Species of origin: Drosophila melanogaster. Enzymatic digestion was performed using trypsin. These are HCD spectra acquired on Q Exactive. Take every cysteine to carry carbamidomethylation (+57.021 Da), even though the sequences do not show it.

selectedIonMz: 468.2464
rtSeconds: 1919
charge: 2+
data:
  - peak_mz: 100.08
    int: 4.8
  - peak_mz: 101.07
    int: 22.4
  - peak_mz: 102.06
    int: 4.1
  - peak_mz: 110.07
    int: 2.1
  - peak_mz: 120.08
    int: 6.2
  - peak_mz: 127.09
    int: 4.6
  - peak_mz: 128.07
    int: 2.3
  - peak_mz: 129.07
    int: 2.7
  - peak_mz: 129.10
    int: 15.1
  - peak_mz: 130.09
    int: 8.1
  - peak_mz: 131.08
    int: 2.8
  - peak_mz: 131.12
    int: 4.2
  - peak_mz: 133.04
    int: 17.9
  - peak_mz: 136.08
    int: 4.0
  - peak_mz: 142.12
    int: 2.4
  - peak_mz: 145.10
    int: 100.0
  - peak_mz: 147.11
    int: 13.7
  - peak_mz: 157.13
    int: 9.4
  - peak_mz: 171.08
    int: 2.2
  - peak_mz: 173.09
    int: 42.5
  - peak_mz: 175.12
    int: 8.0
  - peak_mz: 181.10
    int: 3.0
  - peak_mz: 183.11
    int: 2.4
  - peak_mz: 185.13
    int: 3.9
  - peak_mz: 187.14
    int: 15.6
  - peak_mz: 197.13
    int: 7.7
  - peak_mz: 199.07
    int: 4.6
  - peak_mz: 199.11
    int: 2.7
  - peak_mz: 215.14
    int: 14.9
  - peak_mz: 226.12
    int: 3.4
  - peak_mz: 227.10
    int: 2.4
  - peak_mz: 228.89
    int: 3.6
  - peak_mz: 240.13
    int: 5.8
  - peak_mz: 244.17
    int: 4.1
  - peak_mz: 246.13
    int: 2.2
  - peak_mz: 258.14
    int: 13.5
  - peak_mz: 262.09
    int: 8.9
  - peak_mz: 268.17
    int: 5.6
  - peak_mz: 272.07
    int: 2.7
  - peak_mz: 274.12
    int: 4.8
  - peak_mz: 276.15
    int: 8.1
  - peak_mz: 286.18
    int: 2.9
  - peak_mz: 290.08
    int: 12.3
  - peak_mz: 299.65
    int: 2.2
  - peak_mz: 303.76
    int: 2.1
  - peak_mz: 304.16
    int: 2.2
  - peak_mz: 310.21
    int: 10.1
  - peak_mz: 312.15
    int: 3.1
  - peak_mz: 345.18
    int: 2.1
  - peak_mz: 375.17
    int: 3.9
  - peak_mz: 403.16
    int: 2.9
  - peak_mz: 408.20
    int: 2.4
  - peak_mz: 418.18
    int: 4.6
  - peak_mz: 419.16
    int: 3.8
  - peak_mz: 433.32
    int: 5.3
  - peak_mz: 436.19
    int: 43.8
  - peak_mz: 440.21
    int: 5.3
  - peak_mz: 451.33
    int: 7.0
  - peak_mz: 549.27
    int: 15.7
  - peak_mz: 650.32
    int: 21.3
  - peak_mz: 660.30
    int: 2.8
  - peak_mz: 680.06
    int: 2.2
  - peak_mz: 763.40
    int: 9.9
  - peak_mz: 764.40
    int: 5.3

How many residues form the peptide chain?
8 residues long.

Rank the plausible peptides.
{"TALTLCEK": 0.99}

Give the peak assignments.
102.06 imm E, 129.10 y(1)-H2O, 130.09 y(1)-NH3, 133.04 imm C(cam), 145.10 a(2), 147.11 y(1), 157.13 internal AL-CO, 173.09 b(2), 185.13 internal AL, 187.14 internal LT-CO, 197.13 internal LT-H2O, 215.14 internal LT, 246.13 internal LC-CO, 258.14 y(2)-H2O, 262.09 internal CE-CO, 268.17 b(3)-H2O, 272.07 internal CE-H2O, 274.12 internal LC, 276.15 y(2), 286.18 b(3), 290.08 internal CE, 375.17 internal TLC, 418.18 y(3)-H2O, 419.16 y(3)-NH3, 436.19 y(3), 549.27 y(4), 650.32 y(5), 763.40 y(6)

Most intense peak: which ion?
At m/z 145.10 the ion is a(2), which denotes the first 2 residues (TA), charge 1+, minus CO.

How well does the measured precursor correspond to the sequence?
The m/z calculates to 468.2470, so the error is -1.2 ppm.

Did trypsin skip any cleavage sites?
No.